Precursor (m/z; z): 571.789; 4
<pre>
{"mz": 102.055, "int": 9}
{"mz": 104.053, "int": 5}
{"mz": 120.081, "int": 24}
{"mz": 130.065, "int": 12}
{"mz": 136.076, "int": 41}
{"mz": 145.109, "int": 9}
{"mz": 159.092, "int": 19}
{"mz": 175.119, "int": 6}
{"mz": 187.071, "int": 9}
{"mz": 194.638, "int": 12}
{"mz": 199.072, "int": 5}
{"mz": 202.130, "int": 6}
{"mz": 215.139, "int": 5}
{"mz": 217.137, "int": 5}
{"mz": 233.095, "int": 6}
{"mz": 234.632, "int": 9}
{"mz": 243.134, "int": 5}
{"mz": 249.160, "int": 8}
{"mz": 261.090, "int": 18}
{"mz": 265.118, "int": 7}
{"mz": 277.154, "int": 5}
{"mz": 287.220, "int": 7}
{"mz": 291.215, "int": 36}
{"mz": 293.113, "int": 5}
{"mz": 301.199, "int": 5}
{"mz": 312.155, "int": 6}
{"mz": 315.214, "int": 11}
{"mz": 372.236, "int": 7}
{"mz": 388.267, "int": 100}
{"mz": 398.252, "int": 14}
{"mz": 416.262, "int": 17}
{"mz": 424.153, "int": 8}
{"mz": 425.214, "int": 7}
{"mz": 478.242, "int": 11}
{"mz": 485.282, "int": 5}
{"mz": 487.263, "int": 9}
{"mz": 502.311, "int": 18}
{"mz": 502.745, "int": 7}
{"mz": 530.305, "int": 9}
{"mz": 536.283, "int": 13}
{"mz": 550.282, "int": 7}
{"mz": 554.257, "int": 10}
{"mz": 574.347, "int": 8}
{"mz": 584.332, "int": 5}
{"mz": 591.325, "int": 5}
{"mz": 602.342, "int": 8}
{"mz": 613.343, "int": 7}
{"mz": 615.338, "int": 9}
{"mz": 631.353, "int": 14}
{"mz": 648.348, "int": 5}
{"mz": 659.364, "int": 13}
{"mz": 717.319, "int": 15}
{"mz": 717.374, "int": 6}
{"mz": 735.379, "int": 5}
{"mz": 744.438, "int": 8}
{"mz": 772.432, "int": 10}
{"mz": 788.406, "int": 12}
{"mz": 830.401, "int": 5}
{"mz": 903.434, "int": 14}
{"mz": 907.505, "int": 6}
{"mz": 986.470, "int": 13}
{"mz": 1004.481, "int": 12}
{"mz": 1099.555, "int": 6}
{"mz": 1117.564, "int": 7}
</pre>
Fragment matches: 291.215 is y1; 388.267 is y2; 194.638 is y2++; 502.311 is y3; 631.353 is y4; 744.438 is y5; 907.505 is y6; 202.130 is b1; 315.214 is b2; 416.262 is b3; 602.342 is b4; 659.364 is b5; 788.406 is b6; 903.434 is b7; 1004.481 is b8; 1117.564 is b9; 485.282 is y3-NH3; 613.343 is y4-H2O; 398.252 is b3-H2O; 584.332 is b4-H2O; 986.470 is b8-H2O; 1099.555 is b9-H2O; 287.220 is a2; 574.347 is a4; 187.071 is int(GE); 215.139 is int(IT); 233.095 is int(ME-CO); 243.134 is int(LE); 249.160 is int(YL-CO); 261.090 is int(ME); 265.118 is int(EY-CO); 277.154 is int(YL); 293.113 is int(EY); 424.153 is int(MEY); 102.055 is imm(E); 104.053 is imm(M); 136.076 is imm(Y); 159.092 is imm(W); 145.109 is whole tag
Match: [iTRAQ4plex]-GITWGEDTLMEYLENPK[iTRAQ4plex]
Chance of being right: 99%
Modifications: an iTRAQ 4-plex tag on the N-terminus and an iTRAQ 4-plex tag on K17
Molecular formula: C97[13C]6H158N22[15N]2O32S
Calculated mass: 2283.1337 Da
Share of listed intensity explained: 71%
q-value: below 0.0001
Protein: Cytochrome c, somatic (Cycs, P62897)
Species: Mus musculus
Neutral mass: 2283.127 Da
Residues whose order the peaks leave open: M10-E11

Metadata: Sample: Mus musculus. Sample details: material: sperm; itraq mix: Cmtm4 knockout and wild type. Proteins were cut into peptides with trypsin. Measurements were performed with Q Exactive as the instrument.